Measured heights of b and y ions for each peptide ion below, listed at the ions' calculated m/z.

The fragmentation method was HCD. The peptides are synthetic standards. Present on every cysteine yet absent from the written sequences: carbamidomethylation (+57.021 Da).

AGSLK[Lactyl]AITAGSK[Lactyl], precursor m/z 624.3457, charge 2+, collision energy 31
129.0659: 14 b(2), 216.0979: 45 b(3),
219.1339: 100 y(1), 306.1660: 49 y(2),
329.1819: 20 b(4), 360.2003: 8 y(7)^2,
363.1874: 56 y(3), 407.7371: 3 b(8)^2,
434.2245: 54 y(4), 515.2824: 6 b(11)^2,
529.2980: 34 b(5), 535.2722: 57 y(5),
560.3164: 2 y(10)^2, 600.3351: 18 b(6),
648.3563: 2 y(6), 713.4192: 10 b(7),
719.3934: 5 y(7), 814.4669: 7 b(8),
885.5040: 9 b(9), 942.5255: 3 b(10),
1029.5575: 2 b(11), 1119.6256: 2 y(10)

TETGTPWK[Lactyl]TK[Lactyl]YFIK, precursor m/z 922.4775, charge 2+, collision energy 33
147.1128: 58 y(1), 231.0975: 40 b(2),
260.1969: 17 y(2), 407.2653: 15 y(3),
570.3286: 21 y(4), 677.8739: 58 y(9)^2,
770.4447: 13 y(5), 807.4323: 11 y(12)^2,
871.4924: 37 y(6), 1071.6085: 36 y(7),
1257.6877: 18 y(8), 1354.7406: 100 y(9)

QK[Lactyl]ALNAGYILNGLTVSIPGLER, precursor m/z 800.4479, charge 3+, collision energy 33
175.1190: 34 y(1), 329.1819: 12 b(2),
349.6952: 10 b(6)^2, 459.7376: 8 b(8)^2,
516.2797: 18 b(9)^2, 571.3198: 100 y(5),
658.3539: 20 b(12)^2, 684.4039: 24 y(6),
698.3832: 13 b(6), 755.4046: 28 b(7),
771.4359: 85 y(7), 870.5043: 60 y(8),
918.4680: 46 b(8), 971.5520: 93 y(9),
1031.5520: 19 b(9), 1141.6576: 31 y(11),
1255.7004: 34 y(12), 1368.7845: 15 y(13)

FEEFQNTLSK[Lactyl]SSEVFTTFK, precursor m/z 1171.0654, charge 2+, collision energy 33
147.1128: 55 y(1), 277.1183: 100 b(2),
294.1812: 23 y(2), 395.2289: 34 y(3),
406.1609: 74 b(3), 496.2766: 34 y(4),
643.3450: 40 y(5), 958.4880: 36 y(8),
1045.5200: 43 y(9), 1332.6682: 60 y(11)

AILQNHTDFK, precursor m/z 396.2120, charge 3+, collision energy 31
147.1128: 93 y(1), 185.1284: 47 b(2),
294.1812: 100 y(2), 298.2125: 1 b(3),
324.1610: 7 y(5)^2, 339.1901: 2 b(6)^2,
409.2082: 10 y(3), 426.2711: 1 b(4),
445.2118: 11 y(7)^2, 501.7538: 71 y(8)^2,
510.2558: 16 y(4), 647.3148: 15 y(5),
761.3577: 38 y(6), 889.4163: 8 y(7),
1002.5003: 2 y(8)